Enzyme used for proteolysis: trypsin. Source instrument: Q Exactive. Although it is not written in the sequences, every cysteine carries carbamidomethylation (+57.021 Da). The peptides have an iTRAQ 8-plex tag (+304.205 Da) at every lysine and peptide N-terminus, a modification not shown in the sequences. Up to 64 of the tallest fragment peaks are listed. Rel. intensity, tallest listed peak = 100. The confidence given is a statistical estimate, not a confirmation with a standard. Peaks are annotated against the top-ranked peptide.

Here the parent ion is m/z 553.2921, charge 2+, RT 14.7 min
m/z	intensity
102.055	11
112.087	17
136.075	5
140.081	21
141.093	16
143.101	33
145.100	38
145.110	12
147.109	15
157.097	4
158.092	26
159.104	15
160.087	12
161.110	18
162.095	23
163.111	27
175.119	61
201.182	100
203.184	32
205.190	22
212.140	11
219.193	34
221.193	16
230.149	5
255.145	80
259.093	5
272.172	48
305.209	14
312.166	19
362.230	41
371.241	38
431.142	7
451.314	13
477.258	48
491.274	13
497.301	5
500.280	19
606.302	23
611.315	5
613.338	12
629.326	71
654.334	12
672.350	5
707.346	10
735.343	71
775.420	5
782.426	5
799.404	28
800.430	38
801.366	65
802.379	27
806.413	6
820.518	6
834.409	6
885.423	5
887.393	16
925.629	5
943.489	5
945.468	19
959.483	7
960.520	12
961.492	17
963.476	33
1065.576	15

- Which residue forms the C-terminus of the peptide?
  Residue: arginine (R).

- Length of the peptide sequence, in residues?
  Peptide length = 7 residues.

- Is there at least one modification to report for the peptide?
  No, nothing to report.

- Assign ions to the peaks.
  102.055 immonium E, 112.087 immonium R-NH3, 158.092 y(1)-NH3, 175.119 y(1), 255.145 y(2)-NH3, 272.172 y(2), 305.209 whole tag, 362.230 b(1), 371.241 y(3), 477.258 b(2), 500.280 y(4), 606.302 b(3), 611.315 y(5)-H2O, 629.326 y(5), 707.346 a(4), 735.343 b(4), 806.413 a(5), 834.409 b(5)

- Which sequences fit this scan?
  GDEEVPR, secure

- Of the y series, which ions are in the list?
  y1, y2, y3, y4 and y5.

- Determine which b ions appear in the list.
  b1, b2, b3, b4 and b5.